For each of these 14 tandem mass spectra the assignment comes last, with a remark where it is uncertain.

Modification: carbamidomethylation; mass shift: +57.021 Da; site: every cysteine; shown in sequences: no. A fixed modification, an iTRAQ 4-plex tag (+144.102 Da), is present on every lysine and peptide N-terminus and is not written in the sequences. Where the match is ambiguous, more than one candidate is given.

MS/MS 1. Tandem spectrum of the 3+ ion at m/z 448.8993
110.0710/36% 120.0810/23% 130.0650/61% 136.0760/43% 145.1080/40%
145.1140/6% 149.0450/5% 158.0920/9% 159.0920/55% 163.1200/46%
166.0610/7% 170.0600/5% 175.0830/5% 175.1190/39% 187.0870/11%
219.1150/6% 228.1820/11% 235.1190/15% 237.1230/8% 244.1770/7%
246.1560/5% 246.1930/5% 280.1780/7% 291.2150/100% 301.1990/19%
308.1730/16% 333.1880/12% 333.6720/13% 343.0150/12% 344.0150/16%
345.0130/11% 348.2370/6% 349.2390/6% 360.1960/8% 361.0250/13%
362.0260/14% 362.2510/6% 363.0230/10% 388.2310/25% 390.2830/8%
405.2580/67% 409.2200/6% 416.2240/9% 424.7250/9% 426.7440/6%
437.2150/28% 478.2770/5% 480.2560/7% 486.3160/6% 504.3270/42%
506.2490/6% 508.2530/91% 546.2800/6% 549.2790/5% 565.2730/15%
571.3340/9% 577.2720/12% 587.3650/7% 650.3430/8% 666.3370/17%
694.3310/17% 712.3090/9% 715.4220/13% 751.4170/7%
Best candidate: YEAWM[+15.9949]VNK
Estimated confidence: very strong
Modifications: oxidation on M5; Mass error: -2.0 ppm; Explained intensity: 50%; Protein match: Diazepam-binding inhibitor-like 5 (Dbil5, O09035); Order taken from the database: none
Matched peaks: 291.2150 y1, 405.2580 y2, 504.3270 y3, 308.1730 b1, 437.2150 b2, 508.2530 b3, 694.3310 b4, 388.2310 y2-NH3, 486.3160 y3-H2O, 587.3650 y4-CH4SO, 280.1780 a1, 409.2200 a2, 480.2560 a3, 666.3370 a4, 136.0760 immonium Y, 159.0920 immonium W, 145.1080 intact tag

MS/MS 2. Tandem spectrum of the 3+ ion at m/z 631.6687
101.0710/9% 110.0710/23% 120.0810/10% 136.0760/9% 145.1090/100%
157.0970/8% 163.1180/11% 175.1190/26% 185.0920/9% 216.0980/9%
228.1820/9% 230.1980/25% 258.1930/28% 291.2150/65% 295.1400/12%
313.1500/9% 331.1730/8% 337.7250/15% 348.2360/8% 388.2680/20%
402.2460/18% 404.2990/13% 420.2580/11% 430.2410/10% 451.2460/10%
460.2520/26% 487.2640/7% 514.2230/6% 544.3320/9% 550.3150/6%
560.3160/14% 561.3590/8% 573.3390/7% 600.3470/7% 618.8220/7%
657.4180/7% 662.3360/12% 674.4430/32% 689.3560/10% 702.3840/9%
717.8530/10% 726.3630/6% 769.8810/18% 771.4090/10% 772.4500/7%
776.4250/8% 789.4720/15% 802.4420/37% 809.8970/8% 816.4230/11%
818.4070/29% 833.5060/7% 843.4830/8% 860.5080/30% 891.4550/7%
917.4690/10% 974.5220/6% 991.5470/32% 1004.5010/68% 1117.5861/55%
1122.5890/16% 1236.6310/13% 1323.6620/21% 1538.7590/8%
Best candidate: LPSQSNMMADINRK
Estimated confidence: very strong
Modifications: only the fixed ones; Mass error: -0.5 ppm; Explained intensity: 56%; Protein match: Flavin-containing monooxygenase (Gm4846, B2RWH8); Order taken from the database: N12-R13
Matched peaks: 291.2150 y1, 561.3590 y3, 674.4430 y4, 337.7250 y4^2, 789.4720 y5, 860.5080 y6, 991.5470 y7, 1122.5890 y8, 1236.6310 y9, 618.8220 y9^2, 1323.6620 y10, 662.3360 y10^2, 726.3630 y11^2, 1538.7590 y12, 769.8810 y12^2, 818.4070 y13^2, 258.1930 b1, 771.4090 b6, 544.3320 y3-NH3, 657.4180 y4-NH3, 772.4500 y5-NH3, 843.4830 y6-NH3, 974.5220 y7-NH3, 717.8530 y11-NH3^2, 809.8970 y13-NH3^2, 230.1980 a1, 157.0970 internal PS-CO, 185.0920 internal PS, 216.0980 internal SQ, 295.1400 internal PSQ-H2O, 313.1500 internal PSQ, 514.2230 internal PSQSN, 101.0710 immonium Q, 145.1090 intact tag

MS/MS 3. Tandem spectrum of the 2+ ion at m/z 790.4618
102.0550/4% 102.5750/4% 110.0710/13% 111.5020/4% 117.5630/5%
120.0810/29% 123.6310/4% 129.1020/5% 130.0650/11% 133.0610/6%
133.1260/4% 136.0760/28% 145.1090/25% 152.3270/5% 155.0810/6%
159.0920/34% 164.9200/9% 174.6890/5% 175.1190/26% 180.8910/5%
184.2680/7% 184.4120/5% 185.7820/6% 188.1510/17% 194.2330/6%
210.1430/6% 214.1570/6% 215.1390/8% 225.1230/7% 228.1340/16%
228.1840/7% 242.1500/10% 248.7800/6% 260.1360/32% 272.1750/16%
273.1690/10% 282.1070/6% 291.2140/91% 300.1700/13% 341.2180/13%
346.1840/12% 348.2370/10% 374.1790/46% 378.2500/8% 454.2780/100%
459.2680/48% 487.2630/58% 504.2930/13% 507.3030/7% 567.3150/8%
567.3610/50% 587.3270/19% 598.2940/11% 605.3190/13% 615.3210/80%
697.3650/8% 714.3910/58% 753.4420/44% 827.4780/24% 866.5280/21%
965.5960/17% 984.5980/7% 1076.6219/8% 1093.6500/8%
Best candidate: DNLQVLWLYK
Estimated confidence: strong
Modifications: only the fixed ones; Mass error: +4.9 ppm; Explained intensity: 75%; Protein match: Y-linked serine-like protease (Prssly, A0A060GQ68); Order taken from the database: none
Matched peaks: 291.2140 y1, 454.2780 y2, 567.3610 y3, 753.4420 y4, 866.5280 y5, 965.5960 y6, 1093.6500 y7, 260.1360 b1, 374.1790 b2, 487.2630 b3, 615.3210 b4, 714.3910 b5, 827.4780 b6, 1076.6219 y7-NH3, 598.2940 b4-NH3, 697.3650 b5-NH3, 346.1840 a2, 459.2680 a3, 587.3270 a4, 214.1570 internal LQ-CO, 228.1340 internal NL, 242.1500 internal LQ, 272.1750 internal LW-CO, 300.1700 internal LW, 341.2180 internal LQV, 136.0760 immonium Y, 159.0920 immonium W, 145.1090 intact tag

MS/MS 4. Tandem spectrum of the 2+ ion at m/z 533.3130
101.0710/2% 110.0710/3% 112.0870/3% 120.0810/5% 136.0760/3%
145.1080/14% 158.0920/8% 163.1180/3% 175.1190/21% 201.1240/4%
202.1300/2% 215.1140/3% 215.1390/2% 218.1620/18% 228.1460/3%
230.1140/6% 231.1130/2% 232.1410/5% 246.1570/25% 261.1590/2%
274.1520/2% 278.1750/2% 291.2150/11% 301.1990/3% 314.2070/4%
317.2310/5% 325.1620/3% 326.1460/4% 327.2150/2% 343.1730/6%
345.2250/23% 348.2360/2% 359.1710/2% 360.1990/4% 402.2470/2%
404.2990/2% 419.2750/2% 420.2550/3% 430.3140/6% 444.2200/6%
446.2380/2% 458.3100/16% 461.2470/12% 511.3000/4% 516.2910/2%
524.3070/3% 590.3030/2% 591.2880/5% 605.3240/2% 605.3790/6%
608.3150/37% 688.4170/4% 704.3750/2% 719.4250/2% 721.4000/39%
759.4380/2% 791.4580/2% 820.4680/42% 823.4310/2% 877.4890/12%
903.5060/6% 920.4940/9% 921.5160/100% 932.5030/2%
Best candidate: TVIFTQGR
Estimated confidence: strong
Modifications: only the fixed ones; Mass error: +1.3 ppm; Explained intensity: 61%; Order taken from the database: none
Matched peaks: 175.1190 y1, 232.1410 y2, 360.1990 y3, 461.2470 y4, 608.3150 y5, 721.4000 y6, 820.4680 y7, 246.1570 b1, 345.2250 b2, 458.3100 b3, 605.3790 b4, 158.0920 y1-NH3, 215.1140 y2-NH3, 343.1730 y3-NH3, 444.2200 y4-NH3, 590.3030 y5-H2O, 591.2880 y5-NH3, 704.3750 y6-NH3, 327.2150 b2-H2O, 688.4170 b5-H2O, 218.1620 a1, 317.2310 a2, 430.3140 a3, 524.3070 p-H2O^2, 230.1140 internal TQ, 261.1590 internal IF, 101.0710 immonium Q, 112.0870 immonium R-NH3, 120.0810 immonium F, 145.1080 intact tag

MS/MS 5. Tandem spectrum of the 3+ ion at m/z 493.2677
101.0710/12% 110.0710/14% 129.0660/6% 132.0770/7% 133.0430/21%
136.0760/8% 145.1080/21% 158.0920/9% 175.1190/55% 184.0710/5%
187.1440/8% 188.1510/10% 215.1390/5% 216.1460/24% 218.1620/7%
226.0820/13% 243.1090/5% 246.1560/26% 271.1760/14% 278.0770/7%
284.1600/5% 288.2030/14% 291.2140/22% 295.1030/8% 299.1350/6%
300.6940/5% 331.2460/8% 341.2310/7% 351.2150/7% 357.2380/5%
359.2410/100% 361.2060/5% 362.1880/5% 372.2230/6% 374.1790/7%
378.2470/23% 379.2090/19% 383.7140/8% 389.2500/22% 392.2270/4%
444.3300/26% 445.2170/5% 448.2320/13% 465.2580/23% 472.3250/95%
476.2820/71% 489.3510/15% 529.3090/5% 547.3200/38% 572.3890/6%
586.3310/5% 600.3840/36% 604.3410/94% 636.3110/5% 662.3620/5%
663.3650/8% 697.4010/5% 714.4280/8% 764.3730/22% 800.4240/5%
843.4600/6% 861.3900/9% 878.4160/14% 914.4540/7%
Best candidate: TLIQNCGASTIR
Estimated confidence: very strong
Modifications: only the fixed ones; Mass error: -1.9 ppm; Explained intensity: 73%; Protein match: T-complex protein 1 subunit gamma (Cct3, P80318); Order taken from the database: none
Matched peaks: 175.1190 y1, 288.2030 y2, 389.2500 y3, 476.2820 y4, 547.3200 y5, 604.3410 y6, 764.3730 y7, 878.4160 y8, 246.1560 b1, 359.2410 b2, 472.3250 b3, 600.3840 b4, 714.4280 b5, 158.0920 y1-NH3, 271.1760 y2-NH3, 372.2230 y3-NH3, 529.3090 y5-H2O, 586.3310 y6-H2O, 374.1790 y7-NH3^2, 861.3900 y8-NH3, 341.2310 b2-H2O, 697.4010 b5-NH3, 914.4540 b7-NH3, 218.1620 a1, 331.2460 a2, 444.3300 a3, 572.3890 a4, 129.0660 internal GA, 187.1440 internal TI-CO, 215.1390 internal TI, 243.1090 internal QN, 101.0710 immonium Q, 133.0430 immonium C(cam), 145.1080 intact tag

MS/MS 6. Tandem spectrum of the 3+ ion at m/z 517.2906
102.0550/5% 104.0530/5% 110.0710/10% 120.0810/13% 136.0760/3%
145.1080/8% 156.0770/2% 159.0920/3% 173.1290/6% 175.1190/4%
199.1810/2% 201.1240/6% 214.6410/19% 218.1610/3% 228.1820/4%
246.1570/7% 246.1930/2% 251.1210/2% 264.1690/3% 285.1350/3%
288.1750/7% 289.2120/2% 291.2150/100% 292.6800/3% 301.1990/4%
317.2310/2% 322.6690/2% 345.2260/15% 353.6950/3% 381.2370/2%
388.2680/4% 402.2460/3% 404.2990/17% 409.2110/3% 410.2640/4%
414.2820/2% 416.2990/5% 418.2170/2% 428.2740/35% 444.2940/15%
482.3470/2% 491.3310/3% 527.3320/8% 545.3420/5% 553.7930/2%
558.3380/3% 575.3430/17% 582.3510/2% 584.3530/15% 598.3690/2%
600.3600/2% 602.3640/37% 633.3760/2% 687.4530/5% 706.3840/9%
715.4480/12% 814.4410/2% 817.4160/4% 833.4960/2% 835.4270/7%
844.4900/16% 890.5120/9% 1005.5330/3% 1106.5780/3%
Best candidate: TVVTGIEMFHK
Estimated confidence: very strong
Modifications: only the fixed ones; Mass error: -5.0 ppm; Explained intensity: 82%; Protein match: Elongation factor Tu, mitochondrial (Tufm, Q8BFR5); Order taken from the database: none
Matched peaks: 291.2150 y1, 428.2740 y2, 214.6410 y2^2, 575.3430 y3, 288.1750 y3^2, 706.3840 y4, 353.6950 y4^2, 835.4270 y5, 418.2170 y5^2, 1005.5330 y7, 1106.5780 y8, 553.7930 y8^2, 246.1570 b1, 345.2260 b2, 444.2940 b3, 545.3420 b4, 602.3640 b5, 715.4480 b6, 844.4900 b7, 410.2640 y2-H2O, 817.4160 y5-H2O, 409.2110 y5-H2O^2, 527.3320 b4-H2O, 584.3530 b5-H2O, 218.1610 a1, 317.2310 a2, 416.2990 a3, 687.4530 a6, 173.1290 internal VT-CO, 201.1240 internal VT, 285.1350 internal FH, 102.0550 immonium E, 104.0530 immonium M, 110.0710 immonium H, 120.0810 immonium F, 145.1080 intact tag

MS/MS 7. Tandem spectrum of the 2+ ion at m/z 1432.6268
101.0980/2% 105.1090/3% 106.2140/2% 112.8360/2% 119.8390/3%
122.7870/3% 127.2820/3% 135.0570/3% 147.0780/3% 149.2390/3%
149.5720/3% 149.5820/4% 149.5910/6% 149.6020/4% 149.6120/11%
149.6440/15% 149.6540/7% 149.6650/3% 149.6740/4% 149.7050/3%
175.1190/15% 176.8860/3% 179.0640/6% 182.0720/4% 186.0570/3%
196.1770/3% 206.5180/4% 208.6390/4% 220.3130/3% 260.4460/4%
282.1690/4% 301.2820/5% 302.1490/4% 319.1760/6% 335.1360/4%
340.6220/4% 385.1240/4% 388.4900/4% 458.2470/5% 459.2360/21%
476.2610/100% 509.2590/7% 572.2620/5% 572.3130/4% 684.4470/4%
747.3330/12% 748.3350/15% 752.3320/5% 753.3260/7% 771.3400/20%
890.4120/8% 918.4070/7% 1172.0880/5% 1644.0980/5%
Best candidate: HSGTEDFYPYNHGISYTCDPGFR
Estimated confidence: weak
Matched peaks: 175.1190 y1, 476.2610 y4, 282.1690 b1, 771.3400 b6, 918.4070 b7, 459.2360 y4-NH3, 509.2590 b4-H2O, 753.3260 b6-H2O, 890.4120 a7, 302.1490 internal PGF

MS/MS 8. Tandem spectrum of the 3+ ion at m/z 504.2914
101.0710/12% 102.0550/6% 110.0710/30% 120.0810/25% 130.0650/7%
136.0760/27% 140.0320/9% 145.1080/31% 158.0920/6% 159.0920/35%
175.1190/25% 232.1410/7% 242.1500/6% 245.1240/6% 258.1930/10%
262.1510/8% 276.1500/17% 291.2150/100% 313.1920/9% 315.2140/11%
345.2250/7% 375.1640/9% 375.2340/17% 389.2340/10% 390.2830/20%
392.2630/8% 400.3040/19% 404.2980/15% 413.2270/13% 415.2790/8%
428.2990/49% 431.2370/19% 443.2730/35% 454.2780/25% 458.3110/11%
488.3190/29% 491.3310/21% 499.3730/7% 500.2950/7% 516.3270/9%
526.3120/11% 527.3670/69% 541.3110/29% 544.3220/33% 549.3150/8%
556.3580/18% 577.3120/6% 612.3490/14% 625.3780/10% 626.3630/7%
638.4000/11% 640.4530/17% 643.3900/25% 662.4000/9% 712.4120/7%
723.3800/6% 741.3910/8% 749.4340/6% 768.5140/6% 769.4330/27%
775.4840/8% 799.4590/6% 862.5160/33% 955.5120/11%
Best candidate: LGQLWGSHLISR
Estimated confidence: very strong
Modifications: only the fixed ones; Mass error: -0.9 ppm; Explained intensity: 32%; Protein match: Uncharacterized aarF domain-containing protein kinase 5 (Adck5, Q80V03); Order taken from the database: none
Matched peaks: 175.1190 y1, 262.1510 y2, 375.2340 y3, 488.3190 y4, 625.3780 y5, 313.1920 y5^2, 712.4120 y6, 769.4330 y7, 955.5120 y8, 258.1930 b1, 315.2140 b2, 443.2730 b3, 556.3580 b4, 799.4590 b6, 158.0920 y1-NH3, 245.1240 y2-NH3, 415.2790 a3, 101.0710 immonium Q, 110.0710 immonium H, 159.0920 immonium W, 145.1080 intact tag

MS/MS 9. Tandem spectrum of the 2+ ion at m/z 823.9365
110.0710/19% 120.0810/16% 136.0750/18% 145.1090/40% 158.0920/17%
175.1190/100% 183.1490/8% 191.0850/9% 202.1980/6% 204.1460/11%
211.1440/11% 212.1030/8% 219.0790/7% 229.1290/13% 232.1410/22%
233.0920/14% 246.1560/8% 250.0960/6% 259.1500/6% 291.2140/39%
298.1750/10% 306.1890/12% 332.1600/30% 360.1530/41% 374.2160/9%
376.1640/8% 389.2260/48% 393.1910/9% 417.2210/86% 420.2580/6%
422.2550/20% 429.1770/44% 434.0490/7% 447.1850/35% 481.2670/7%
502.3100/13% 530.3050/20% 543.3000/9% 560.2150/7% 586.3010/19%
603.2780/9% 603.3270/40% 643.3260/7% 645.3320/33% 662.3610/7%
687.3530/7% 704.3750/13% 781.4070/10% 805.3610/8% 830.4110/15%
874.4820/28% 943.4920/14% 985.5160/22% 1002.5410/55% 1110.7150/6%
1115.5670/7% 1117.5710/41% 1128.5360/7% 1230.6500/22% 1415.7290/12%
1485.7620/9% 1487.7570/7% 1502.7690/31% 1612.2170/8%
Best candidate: SGQIDQGLTPLSMR
Estimated confidence: very strong
Modifications: only the fixed ones; Mass error: +0.3 ppm; Explained intensity: 60%; Protein match: Spermatogenesis-associated protein 31 (Spata31, E9QAF0); Order taken from the database: G2-Q3, P10-L11, S12-M13
Matched peaks: 175.1190 y1, 393.1910 y3, 603.3270 y5, 704.3750 y6, 874.4820 y8, 1002.5410 y9, 1117.5710 y10, 1230.6500 y11, 1415.7290 y13, 232.1410 b1, 417.2210 b3, 530.3050 b4, 645.3320 b5, 830.4110 b7, 943.4920 b8, 158.0920 y1-NH3, 376.1640 y3-NH3, 586.3010 y5-NH3, 687.3530 y6-NH3, 985.5160 y9-NH3, 204.1460 a1, 389.2260 a3, 502.3100 a4, 183.1490 internal PL-CO, 191.0850 internal SM-CO, 211.1440 internal PL, 219.0790 internal SM, 298.1750 internal PLS, 145.1090 intact tag

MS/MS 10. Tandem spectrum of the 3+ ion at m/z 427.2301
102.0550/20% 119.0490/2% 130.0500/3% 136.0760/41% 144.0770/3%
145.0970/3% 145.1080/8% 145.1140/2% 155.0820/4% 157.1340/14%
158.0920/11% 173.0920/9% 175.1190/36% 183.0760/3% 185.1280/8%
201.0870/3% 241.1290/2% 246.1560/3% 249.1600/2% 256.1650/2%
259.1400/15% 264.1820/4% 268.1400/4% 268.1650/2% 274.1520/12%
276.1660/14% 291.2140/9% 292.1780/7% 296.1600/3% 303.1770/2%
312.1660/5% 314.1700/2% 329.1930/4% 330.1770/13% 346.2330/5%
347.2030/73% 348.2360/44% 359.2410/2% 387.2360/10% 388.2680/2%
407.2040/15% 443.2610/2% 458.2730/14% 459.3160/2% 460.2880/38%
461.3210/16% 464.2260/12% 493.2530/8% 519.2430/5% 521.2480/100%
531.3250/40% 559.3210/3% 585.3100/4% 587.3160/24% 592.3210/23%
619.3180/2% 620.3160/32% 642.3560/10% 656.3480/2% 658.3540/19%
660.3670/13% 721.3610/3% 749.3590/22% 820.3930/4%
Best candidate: FDGGVEAIATR
Estimated confidence: very strong
Modifications: only the fixed ones; Mass error: -0.4 ppm; Explained intensity: 70%; Order taken from the database: none
Matched peaks: 175.1190 y1, 276.1660 y2, 347.2030 y3, 460.2880 y4, 531.3250 y5, 660.3670 y6, 292.1780 b1, 407.2040 b2, 464.2260 b3, 521.2480 b4, 620.3160 b5, 749.3590 b6, 820.3930 b7, 158.0920 y1-NH3, 259.1400 y2-NH3, 329.1930 y3-H2O, 330.1770 y3-NH3, 443.2610 y4-NH3, 642.3560 y6-H2O, 264.1820 a1, 493.2530 a4, 592.3210 a5, 721.3610 a6, 145.0970 internal AT-CO, 155.0820 internal AT-H2O, 157.1340 internal AI-CO, 173.0920 internal AT, 183.0760 internal EA-H2O, 185.1280 internal AI, 201.0870 internal EA, 256.1650 internal AIA, 296.1600 internal EAI-H2O, 314.1700 internal EAI, 102.0550 immonium E, 145.1080 intact tag

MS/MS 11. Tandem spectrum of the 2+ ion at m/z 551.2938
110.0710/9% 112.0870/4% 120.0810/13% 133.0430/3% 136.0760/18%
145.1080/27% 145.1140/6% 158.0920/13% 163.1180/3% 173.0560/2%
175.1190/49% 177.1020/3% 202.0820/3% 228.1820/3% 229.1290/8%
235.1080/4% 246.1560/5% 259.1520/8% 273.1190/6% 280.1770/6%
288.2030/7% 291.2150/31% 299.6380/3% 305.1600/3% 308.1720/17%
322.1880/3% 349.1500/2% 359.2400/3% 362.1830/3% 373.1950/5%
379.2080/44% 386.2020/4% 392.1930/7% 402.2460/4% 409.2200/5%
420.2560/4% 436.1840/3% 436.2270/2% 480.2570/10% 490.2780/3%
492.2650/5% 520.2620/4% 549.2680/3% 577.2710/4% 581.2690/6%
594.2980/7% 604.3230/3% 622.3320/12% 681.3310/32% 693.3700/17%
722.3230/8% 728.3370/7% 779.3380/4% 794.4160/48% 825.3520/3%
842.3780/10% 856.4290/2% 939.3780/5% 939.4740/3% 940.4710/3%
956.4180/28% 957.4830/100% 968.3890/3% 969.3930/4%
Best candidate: YLSNAYAR
Estimated confidence: very strong
Modifications: only the fixed ones; Mass error: -0.5 ppm; Explained intensity: 46%; Protein match: Chloride intracellular channel protein 1 (Clic1, Q9Z1Q5); Order taken from the database: none
Matched peaks: 175.1190 y1, 246.1560 y2, 409.2200 y3, 480.2570 y4, 594.2980 y5, 681.3310 y6, 794.4160 y7, 308.1720 b1, 622.3320 b4, 693.3700 b5, 856.4290 b6, 158.0920 y1-NH3, 229.1290 y2-NH3, 392.1930 y3-NH3, 577.2710 y5-NH3, 490.2780 b3-H2O, 604.3230 b4-H2O, 280.1770 a1, 273.1190 internal SNA, 349.1500 internal NAY, 386.2020 internal LSNA, 436.1840 internal SNAY, 112.0870 immonium R-NH3, 136.0760 immonium Y, 145.1080 intact tag

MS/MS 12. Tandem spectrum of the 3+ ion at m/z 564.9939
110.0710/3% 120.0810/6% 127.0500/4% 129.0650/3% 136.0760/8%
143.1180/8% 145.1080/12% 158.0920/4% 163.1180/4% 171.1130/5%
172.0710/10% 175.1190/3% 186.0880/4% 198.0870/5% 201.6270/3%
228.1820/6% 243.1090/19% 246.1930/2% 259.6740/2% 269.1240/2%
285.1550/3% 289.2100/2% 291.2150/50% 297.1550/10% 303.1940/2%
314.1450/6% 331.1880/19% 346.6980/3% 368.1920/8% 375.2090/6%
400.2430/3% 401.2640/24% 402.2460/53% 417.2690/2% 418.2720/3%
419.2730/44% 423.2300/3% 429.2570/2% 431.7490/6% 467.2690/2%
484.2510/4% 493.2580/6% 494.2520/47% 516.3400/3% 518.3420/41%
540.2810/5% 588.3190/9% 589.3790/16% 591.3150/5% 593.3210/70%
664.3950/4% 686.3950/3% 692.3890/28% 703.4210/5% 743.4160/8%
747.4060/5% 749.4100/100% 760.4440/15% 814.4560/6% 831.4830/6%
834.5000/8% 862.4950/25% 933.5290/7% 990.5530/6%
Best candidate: WYVVGLAGNAVQK
Estimated confidence: very strong
Modifications: only the fixed ones; Mass error: -0.2 ppm; Explained intensity: 85%; Order taken from the database: none
Matched peaks: 291.2150 y1, 419.2730 y2, 518.3420 y3, 259.6740 y3^2, 589.3790 y4, 703.4210 y5, 760.4440 y6, 831.4830 y7, 331.1880 b1, 494.2520 b2, 593.3210 b3, 692.3890 b4, 749.4100 b5, 862.4950 b6, 933.5290 b7, 990.5530 b8, 401.2640 y2-H2O, 402.2460 y2-NH3, 201.6270 y2-NH3^2, 686.3950 y5-NH3, 743.4160 y6-NH3, 814.4560 y7-NH3, 303.1940 a1, 664.3950 a4, 834.5000 a6, 129.0650 internal AG, 143.1180 internal GL-CO, 158.0920 internal NA-CO, 171.1130 internal GL, 172.0710 internal GN, 186.0880 internal NA, 243.1090 internal AGN, 285.1550 internal NAV, 314.1450 internal AGNA, 136.0760 immonium Y, 145.1080 intact tag

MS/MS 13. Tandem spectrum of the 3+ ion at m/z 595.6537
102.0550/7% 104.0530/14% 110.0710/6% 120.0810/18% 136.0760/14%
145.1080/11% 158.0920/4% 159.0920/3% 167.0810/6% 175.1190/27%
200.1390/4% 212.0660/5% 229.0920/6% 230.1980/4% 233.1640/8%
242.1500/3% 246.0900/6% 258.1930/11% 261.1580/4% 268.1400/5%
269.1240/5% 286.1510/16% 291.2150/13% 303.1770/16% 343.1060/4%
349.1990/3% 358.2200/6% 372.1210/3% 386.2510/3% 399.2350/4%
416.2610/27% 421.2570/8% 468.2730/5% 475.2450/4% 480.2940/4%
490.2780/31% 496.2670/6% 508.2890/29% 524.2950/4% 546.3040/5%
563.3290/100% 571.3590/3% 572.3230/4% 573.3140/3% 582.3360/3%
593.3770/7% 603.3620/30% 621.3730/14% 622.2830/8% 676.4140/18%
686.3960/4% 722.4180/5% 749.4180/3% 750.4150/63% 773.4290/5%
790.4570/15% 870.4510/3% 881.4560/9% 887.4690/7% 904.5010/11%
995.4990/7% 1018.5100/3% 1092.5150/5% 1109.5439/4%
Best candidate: IYSLEMNNIFIQR
Estimated confidence: very strong
Modifications: only the fixed ones; Mass error: -1.1 ppm; Explained intensity: 83%; Protein match: Beta-galactosidase (Gm1110, Q0Q237); Order taken from the database: none
Matched peaks: 175.1190 y1, 303.1770 y2, 416.2610 y3, 563.3290 y4, 676.4140 y5, 790.4570 y6, 904.5010 y7, 258.1930 b1, 421.2570 b2, 508.2890 b3, 621.3730 b4, 750.4150 b5, 881.4560 b6, 995.4990 b7, 1109.5439 b8, 158.0920 y1-NH3, 286.1510 y2-NH3, 399.2350 y3-NH3, 546.3040 y4-NH3, 773.4290 y6-NH3, 887.4690 y7-NH3, 1018.5100 y8-NH3, 490.2780 b3-H2O, 603.3620 b4-H2O, 1092.5150 b8-NH3, 230.1980 a1, 480.2940 a3, 593.3770 a4, 722.4180 a5, 229.0920 internal NN, 233.1640 internal IF-CO, 242.1500 internal IQ, 246.0900 internal MN, 261.1580 internal IF, 102.0550 immonium E, 104.0530 immonium M, 120.0810 immonium F, 136.0760 immonium Y, 145.1080 intact tag

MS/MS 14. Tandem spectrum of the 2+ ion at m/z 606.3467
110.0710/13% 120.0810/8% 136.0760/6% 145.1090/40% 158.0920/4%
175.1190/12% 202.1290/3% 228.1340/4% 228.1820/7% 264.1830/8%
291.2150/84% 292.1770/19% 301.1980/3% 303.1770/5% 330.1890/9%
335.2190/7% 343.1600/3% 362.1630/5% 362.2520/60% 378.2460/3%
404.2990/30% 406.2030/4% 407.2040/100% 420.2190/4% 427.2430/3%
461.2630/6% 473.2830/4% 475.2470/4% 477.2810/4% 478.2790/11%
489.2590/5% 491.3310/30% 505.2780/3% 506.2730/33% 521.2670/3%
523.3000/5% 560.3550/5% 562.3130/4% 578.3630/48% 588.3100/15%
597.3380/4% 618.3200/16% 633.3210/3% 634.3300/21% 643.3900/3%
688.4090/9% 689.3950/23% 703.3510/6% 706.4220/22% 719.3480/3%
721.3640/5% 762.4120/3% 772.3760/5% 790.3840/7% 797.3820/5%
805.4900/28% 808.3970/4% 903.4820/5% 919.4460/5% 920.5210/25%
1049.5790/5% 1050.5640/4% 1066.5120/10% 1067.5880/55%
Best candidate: FDVQSSLK
Estimated confidence: very strong
Modifications: only the fixed ones; Mass error: -1.1 ppm; Explained intensity: 64%; Protein match: Tripeptidyl-peptidase 2 (Tpp2, Q64514); Order taken from the database: none
Matched peaks: 291.2150 y1, 404.2990 y2, 491.3310 y3, 578.3630 y4, 706.4220 y5, 805.4900 y6, 920.5210 y7, 292.1770 b1, 407.2040 b2, 506.2730 b3, 634.3300 b4, 721.3640 b5, 808.3970 b6, 560.3550 y4-H2O, 688.4090 y5-H2O, 689.3950 y5-NH3, 703.3510 b5-H2O, 790.3840 b6-H2O, 264.1830 a1, 478.2790 a3, 597.3380 p-H2O^2, 228.1340 internal VQ, 343.1600 internal DVQ, 120.0810 immonium F, 145.1090 intact tag

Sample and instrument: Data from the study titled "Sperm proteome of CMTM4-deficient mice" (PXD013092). Sample from Mus musculus. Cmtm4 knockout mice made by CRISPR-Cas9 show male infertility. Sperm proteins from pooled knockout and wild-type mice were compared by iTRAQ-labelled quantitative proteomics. Recorded for this sample: material: sperm; itraq mix: Cmtm4 knockout and wild type. enzyme=trypsin. Acquisition instrument: Q Exactive.